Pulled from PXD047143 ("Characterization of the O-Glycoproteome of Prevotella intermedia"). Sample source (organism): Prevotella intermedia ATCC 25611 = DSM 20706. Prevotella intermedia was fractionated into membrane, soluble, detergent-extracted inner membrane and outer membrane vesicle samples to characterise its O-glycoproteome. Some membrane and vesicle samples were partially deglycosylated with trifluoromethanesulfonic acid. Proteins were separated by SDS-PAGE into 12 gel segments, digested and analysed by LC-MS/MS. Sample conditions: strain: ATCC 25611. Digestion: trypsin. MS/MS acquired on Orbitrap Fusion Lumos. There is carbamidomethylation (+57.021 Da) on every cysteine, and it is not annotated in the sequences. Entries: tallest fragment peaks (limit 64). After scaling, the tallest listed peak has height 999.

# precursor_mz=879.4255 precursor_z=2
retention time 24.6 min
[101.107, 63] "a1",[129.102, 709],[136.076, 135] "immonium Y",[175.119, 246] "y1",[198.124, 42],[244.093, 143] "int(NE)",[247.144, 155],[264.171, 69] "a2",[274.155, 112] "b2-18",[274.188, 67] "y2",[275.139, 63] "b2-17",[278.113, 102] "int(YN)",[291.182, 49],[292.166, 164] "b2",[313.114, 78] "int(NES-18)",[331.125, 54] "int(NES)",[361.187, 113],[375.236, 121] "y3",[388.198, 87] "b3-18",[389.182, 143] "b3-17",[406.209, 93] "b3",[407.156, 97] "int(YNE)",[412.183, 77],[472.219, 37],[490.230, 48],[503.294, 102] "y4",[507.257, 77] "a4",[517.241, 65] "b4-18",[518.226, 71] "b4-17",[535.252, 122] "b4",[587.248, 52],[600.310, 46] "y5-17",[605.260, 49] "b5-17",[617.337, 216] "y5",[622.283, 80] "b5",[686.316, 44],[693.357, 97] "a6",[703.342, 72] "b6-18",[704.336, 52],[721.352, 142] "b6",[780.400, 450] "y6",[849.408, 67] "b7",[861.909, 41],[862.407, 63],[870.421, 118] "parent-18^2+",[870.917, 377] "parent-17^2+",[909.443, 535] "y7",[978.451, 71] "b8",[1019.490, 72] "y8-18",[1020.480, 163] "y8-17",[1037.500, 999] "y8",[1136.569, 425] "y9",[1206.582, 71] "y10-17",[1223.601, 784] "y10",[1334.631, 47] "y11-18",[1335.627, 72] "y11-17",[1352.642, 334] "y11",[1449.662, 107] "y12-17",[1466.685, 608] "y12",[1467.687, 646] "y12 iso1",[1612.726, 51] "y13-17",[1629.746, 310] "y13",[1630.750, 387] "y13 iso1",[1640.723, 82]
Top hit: KYNESVQEYNQTVR
Confidence: 0.99
Not ruled out: n/a
PTMs: none
Elemental formula: C75H116N22O27
Monoisotopic mass: 1756.8380 Da
Matched intensity: 86%
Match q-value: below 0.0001
Measured neutral mass: 1756.836 Da
Stretches of unproven order: none